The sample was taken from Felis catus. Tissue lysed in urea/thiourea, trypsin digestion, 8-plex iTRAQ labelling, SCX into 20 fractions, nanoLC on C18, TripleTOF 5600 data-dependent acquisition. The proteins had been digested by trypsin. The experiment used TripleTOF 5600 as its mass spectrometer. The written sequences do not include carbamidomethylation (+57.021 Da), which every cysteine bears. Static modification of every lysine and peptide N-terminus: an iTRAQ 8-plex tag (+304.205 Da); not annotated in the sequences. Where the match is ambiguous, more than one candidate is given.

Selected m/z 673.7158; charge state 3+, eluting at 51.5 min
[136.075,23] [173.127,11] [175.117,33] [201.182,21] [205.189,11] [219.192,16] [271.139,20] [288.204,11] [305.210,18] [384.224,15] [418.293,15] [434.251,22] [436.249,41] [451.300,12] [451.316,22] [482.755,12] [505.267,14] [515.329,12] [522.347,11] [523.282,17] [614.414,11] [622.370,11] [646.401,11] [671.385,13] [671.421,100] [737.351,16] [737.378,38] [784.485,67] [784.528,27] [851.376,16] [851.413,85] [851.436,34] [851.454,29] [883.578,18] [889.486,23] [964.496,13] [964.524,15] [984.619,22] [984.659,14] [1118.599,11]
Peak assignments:
- 175.117: y1
- 288.204: y2
- 515.329: y4
- 671.421: y6
- 883.578: y8
- 984.619: y9
- 436.249: b1
- 523.282: b2
- 737.378: b4
- 851.413: b5
- 964.496: b6
- 505.267: b2-H2O
- 1118.599: b8-H2O
- 271.139: internal GVN
- 384.224: internal IGVN
- 305.210: whole tag
Peptide matches:
1. MSVDNLATVIGVNLIR (confidence 90%)
Calculated monoisotopic mass: 2018.1501 Da
Backbone bonds with an ion: 11 of 15
From protein: Rho GTPase activating protein 25 (ARHGAP25, A0ABI7XC87)
Protein positions: 308-323
Species: Felis catus
Measured neutral mass: 2018.126 Da
Order not fixed by the main ion series: V3-D4, V9-I10, G11-V12, N13-L14